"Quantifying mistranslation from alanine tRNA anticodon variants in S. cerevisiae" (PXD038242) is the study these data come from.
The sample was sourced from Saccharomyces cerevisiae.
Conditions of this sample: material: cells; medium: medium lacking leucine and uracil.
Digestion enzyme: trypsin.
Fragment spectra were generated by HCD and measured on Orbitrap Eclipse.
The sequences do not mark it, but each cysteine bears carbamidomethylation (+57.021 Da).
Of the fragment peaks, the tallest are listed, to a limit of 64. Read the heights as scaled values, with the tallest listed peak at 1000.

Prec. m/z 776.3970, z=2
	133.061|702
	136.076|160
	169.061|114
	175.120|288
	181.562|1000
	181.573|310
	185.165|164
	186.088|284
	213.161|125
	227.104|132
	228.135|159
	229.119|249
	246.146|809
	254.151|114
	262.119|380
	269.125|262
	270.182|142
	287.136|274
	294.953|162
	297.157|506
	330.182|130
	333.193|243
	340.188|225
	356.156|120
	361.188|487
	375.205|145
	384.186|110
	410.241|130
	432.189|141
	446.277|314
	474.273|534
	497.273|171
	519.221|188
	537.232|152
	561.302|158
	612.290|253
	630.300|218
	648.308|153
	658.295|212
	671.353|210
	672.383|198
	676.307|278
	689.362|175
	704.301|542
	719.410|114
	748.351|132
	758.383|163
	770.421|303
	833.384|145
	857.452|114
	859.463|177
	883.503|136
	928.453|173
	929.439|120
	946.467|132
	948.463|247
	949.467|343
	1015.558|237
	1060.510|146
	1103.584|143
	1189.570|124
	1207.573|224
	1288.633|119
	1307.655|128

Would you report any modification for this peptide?
The answer is no.

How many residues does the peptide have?
The peptide is 15 residues long.

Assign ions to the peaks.
133.061 (y1) | 246.146 (y2) | 719.410 (y7) | 1015.558 (y10) | 186.088 (b2) | 287.136 (b3) | 537.232 (b5) | 833.384 (b8) | 946.467 (b9) | 1060.510 (b11) | 1207.573 (b12) | 228.135 (y2-18) | 229.119 (y2-17) | 474.273 (y4-18) | 169.061 (b2-17) | 269.125 (b3-18) | 432.189 (b4-18) | 519.221 (b5-18) | 928.453 (b9-18) | 929.439 (b9-17) | 1189.570 (b12-18) | 1288.633 (b13-18) | 262.119 (internal GGF) | 297.157 (internal PAQ) | 361.188 (internal GGFV) | 375.205 (internal IGGF) | 384.186 (internal SPAQ) | 410.241 (internal PAQI) | 136.076 (immonium Y)

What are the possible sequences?
GQTYSPAQIGGFVLN
Est. probability: 0.99
Other contenders: -